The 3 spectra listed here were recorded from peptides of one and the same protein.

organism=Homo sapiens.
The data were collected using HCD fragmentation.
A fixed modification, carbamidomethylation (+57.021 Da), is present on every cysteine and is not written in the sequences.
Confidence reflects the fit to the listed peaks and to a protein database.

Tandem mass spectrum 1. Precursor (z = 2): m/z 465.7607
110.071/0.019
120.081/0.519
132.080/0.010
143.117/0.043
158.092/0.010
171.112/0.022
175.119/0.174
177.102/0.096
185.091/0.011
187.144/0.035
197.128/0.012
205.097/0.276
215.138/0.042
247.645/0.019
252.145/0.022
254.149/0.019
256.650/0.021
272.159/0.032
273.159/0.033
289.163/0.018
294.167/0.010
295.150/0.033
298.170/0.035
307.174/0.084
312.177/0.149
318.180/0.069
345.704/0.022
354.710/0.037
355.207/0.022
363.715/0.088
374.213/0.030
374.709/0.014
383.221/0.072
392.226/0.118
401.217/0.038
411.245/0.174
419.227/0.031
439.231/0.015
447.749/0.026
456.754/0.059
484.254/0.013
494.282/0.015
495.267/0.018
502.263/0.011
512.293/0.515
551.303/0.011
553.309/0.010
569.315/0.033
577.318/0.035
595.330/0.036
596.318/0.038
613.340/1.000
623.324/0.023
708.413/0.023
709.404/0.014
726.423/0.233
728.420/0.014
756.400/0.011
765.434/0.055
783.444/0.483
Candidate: FGLTTVHR, 0.99
Fragment assignments: y5 613.340, immonium F 120.081, y4 512.293, y7 783.444, b2 205.097, y6 726.423, y1 175.119, y3 411.245, y2 312.177, y7^2+ 392.226, a2 177.102, y6^2+ 363.715, y5^2+ 307.174, y7-18^2+ 383.221, b3 318.180, parent-18^2+ 456.754, y7-18 765.434, internal-GL-28 143.117, internal-LT 215.138, b4-18 401.217, y5-17 596.318, y6-18^2+ 354.710, y5-18 595.330, y5-18^2+ 298.170, internal-LT-28 187.144, y2-17 295.150, internal-GLT 272.159, b4 419.227, y6-18 708.413, internal-GL 171.112, y4^2+ 256.650, internal-GLT-18 254.149, immonium H 110.071, y4-18^2+ 247.645, y4-17 495.267, internal-TTVH 439.231, y4-18 494.282, internal-LT-18 197.128, b5-18 502.263, b7 756.400, y2-18 294.167, y1-17 158.092

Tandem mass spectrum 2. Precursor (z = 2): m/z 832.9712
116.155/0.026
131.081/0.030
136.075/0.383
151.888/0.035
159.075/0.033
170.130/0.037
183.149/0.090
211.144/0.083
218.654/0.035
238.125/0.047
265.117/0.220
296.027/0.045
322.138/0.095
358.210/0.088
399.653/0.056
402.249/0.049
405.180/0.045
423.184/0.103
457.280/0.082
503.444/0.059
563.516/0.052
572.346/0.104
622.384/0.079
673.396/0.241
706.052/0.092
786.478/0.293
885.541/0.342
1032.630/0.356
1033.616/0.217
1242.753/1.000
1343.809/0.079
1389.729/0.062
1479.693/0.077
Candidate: SAYTPLFVLTAVNIR, 0.99
Fragment assignments: y11 1242.753, immonium Y 136.075, y9 1032.630, y8 885.541, y7 786.478, y6 673.396, internal-YT 265.117, y5 572.346, b4 423.184, b3 322.138, internal-PL-28 183.149, internal-PLF 358.210, internal-PL 211.144, internal-PLFV 457.280, y12 1343.809, y3 402.249, b4-18 405.180, b2 159.075, a2 131.081

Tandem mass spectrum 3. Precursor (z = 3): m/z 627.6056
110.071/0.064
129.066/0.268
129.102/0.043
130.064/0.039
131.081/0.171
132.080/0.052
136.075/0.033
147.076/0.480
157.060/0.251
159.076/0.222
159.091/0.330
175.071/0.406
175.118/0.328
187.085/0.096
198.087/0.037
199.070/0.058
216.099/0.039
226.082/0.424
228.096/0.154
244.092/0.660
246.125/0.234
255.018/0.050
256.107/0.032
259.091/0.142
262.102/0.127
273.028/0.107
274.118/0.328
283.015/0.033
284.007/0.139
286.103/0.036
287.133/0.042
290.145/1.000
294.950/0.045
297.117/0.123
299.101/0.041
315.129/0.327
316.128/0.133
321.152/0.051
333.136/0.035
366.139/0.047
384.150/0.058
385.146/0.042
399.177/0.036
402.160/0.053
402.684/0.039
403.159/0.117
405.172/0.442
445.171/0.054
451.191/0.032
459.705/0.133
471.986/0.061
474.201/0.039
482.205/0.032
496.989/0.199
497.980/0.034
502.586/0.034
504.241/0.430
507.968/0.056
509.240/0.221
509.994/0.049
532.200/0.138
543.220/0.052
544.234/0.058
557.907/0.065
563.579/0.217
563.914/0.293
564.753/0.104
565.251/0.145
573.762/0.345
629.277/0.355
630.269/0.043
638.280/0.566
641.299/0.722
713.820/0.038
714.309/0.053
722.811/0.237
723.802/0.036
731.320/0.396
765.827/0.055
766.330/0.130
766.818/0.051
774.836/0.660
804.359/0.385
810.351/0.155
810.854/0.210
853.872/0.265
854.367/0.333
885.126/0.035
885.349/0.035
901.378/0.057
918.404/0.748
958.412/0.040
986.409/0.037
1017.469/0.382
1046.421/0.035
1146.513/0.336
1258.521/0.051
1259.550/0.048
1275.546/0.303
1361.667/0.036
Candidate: SSSASWEEVNYHVDDR, 0.99
Fragment assignments: y2 290.145, y7 918.404, y5 641.299, b3-18 244.092, y12^2+ 774.836, y10^2+ 638.280, a2 147.076, y3 405.172, y4 504.241, b2 175.071, y11^2+ 731.320, y6 804.359, y8 1017.469, y10-18^2+ 629.277, y9^2+ 573.762, y9 1146.513, y14^2+ isotope 854.367, immonium W 159.091, y1 175.118, internal-SW 274.118, b4-18 315.129, y10 1275.546, y14^2+ 853.872, b2-18 157.060, y11-17^2+ 722.811, internal-SA 159.076, y8^2+ 509.240, y13^2+ isotope 810.854, internal-SA-28 131.081, y13^2+ 810.351, y9-17^2+ 565.251, internal-EE 259.091, internal-SWEE 532.200, y7^2+ 459.705, internal-WE 316.128, y12-17^2+ 766.330, b3 262.102, internal-SWE 403.159, y9-18^2+ 564.753, immonium H 110.071, y7-17 901.378, y12-18^2+ 765.827, internal-WEE 445.171, b5-18 402.160, y5^2+ 321.152, y10-17 1258.521, internal-SWE-18 385.146, y6^2+ 402.684, b4 333.136, immonium Y 136.075, internal-SW-18 256.107, y7-17^2+ 451.191

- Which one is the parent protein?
  Alpha-protein kinase 1 (ALPK1, Q96QP1).

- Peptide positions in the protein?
  SAYTPLFVLTAVNIR (289-303), FGLTTVHR (359-366), SSSASWEEVNYHVDDR (590-605).

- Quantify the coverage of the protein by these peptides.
  Sequence coverage: 39/1244 residues, 3%.